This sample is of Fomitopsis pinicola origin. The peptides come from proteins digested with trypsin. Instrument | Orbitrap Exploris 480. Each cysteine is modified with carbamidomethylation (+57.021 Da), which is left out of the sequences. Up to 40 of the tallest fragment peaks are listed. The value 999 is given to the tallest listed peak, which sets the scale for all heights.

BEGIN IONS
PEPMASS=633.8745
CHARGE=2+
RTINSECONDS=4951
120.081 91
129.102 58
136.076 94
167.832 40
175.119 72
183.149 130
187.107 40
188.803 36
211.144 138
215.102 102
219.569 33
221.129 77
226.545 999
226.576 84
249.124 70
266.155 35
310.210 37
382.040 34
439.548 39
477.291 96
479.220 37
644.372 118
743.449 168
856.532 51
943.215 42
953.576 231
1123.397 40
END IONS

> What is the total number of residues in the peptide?
Number of residues: 11.

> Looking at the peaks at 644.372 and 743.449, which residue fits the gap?
A difference of 99.077 is observed; it matches valine (V), residue mass 99.068.

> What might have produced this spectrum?
VDVPLVLDQLR, 0.99

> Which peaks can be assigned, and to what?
{"175.119": "y1", "187.107": "a2", "215.102": "b2", "310.210": "internal VPL", "477.291": "y8++", "644.372": "y5", "743.449": "y6", "856.532": "y7", "953.576": "y8"}

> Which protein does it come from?
Nonmuscle myosin heavy chain b (DAEQUDRAFT_732373, A0A165LNU6, Daedalea quercina), residues 727 to 737.